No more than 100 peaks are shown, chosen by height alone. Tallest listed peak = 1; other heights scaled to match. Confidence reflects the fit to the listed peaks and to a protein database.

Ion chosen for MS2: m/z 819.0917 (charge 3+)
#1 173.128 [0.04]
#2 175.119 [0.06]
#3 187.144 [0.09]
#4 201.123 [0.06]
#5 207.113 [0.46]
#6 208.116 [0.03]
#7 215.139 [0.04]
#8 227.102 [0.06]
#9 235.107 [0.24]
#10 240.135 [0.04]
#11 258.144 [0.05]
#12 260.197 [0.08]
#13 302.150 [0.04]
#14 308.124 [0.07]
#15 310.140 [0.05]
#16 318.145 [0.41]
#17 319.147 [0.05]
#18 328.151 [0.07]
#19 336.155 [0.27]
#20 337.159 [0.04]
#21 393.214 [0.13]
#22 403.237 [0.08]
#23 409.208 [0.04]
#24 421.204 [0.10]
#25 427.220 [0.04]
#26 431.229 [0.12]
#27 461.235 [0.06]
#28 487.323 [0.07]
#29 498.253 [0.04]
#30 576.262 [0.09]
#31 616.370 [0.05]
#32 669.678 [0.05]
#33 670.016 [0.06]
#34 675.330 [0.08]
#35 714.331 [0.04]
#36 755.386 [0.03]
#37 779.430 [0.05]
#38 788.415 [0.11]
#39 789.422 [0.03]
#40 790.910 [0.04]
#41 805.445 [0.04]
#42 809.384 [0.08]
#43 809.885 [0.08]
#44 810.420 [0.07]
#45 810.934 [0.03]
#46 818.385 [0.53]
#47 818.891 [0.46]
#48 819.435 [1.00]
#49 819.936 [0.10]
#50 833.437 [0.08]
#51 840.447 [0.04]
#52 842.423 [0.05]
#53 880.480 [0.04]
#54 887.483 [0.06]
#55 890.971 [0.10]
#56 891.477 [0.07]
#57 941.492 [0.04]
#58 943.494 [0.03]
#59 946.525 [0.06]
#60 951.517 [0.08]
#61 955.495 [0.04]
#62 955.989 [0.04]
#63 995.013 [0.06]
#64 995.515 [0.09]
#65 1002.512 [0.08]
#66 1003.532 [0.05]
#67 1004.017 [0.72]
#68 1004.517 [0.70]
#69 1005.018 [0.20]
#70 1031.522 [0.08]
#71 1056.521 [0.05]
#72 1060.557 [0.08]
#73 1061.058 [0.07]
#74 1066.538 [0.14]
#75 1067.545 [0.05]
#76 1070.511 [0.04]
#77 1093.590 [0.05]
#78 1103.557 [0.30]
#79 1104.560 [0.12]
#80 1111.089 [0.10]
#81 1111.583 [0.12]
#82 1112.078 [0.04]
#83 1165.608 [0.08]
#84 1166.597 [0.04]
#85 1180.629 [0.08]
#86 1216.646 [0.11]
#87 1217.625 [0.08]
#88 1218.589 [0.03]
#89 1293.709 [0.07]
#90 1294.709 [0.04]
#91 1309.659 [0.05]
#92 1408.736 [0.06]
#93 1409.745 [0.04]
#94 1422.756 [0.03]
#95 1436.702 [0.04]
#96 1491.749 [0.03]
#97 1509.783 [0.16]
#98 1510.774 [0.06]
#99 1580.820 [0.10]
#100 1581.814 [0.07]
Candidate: SFTLPETVATDKVDATYEGGILK (very high, 99%)
Modified residues: none
Monoisotopic mass: 2454.2530 Da
Error: +0.1 ppm
Intensity explained: 53%
Backbone bonds with an ion: 19 of 22
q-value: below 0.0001
Residues whose order the peaks leave open: S1-F2, L22-K23
Interpreted peaks:
y2 260.197
y3++ 187.144
y5 487.323
y6 616.370
y7 779.430
y8 880.480
y9 951.517
y10 1066.538
y11 1165.608
y12 1293.709
y13 1408.736
y14 1509.783
y14++ 755.386
y15 1580.820
y15++ 790.910
y16++ 840.447
y17++ 890.971
y18++ 955.495
y19++ 1004.017
y20++ 1060.557
y21++ 1111.089
b2 235.107
b3 336.155
b6 675.330
y19-H2O++ 995.013
y19-NH3++ 995.515
b3-H2O 318.145
b4-H2O 431.229
a2 207.113
int TL 215.139
int PE 227.102
int PET-H2O 310.140
int PET 328.151
int PETV 427.220
int PETVA 498.253
a2 M+1 208.116
b3-H2O M+1 319.147
b3 M+1 337.159
y17++ M+1 891.477
y18++ M+1 955.989
y19++ M+1 1004.517
y19++ M+2 1005.018
y20++ M+1 1061.058
y10 M+1 1067.545
y21++ M+1 1111.583
y21++ M+2 1112.078
y12 M+1 1294.709
y13 M+1 1409.745
y14 M+1 1510.774
y15 M+1 1581.814
Likely interfering peptide: ISGYITDVLVDEGQK (2+, m/z 818.93): b2 201.123, b3 258.144, y4 461.235, y5 576.262, y7 788.415, y8 887.483, y9 1002.512, y10 1103.557, y11 1216.646

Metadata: Organism: Maribacter sp. MAR_2009_72. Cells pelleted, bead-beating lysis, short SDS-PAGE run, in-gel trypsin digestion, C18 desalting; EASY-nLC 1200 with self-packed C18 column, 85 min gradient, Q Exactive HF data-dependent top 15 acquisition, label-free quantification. Protein digestion was performed with trypsin. These are HCD spectra acquired on Q Exactive HF.